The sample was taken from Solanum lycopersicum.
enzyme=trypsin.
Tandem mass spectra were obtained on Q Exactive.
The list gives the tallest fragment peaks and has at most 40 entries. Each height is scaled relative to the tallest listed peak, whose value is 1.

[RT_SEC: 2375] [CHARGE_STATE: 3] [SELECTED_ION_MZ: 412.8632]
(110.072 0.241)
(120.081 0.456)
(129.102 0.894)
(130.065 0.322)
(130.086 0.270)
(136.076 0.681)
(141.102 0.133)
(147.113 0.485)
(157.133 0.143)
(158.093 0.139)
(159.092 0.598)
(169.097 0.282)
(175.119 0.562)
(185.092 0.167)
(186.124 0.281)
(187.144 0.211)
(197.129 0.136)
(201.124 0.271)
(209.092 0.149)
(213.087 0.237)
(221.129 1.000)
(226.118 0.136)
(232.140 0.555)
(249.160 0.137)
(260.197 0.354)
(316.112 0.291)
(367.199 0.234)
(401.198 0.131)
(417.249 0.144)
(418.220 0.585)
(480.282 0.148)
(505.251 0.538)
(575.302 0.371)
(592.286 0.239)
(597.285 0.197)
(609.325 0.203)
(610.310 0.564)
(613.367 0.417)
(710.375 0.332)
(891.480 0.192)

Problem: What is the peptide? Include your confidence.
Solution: NKWESSSWGR
Confidence in the match: 0.98
Alternatives: none in contention

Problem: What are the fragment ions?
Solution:
mz,ion
175.119,y1
232.140,y2
418.220,y3
505.251,y4
592.286,y5
158.093,y1-NH3
401.198,y3-NH3
226.118,b2-NH3
159.092,imm(W)

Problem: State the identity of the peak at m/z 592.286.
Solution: mz=592.286; ion=y5; description=the last 5 residues (SSWGR), charge 1+

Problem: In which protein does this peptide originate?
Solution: Large ribosomal subunit protein eL14 domain-containing protein (LOC101262929, A0A3Q7H1Y4), residues 82 to 91.

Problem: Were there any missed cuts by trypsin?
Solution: 1, located after K2.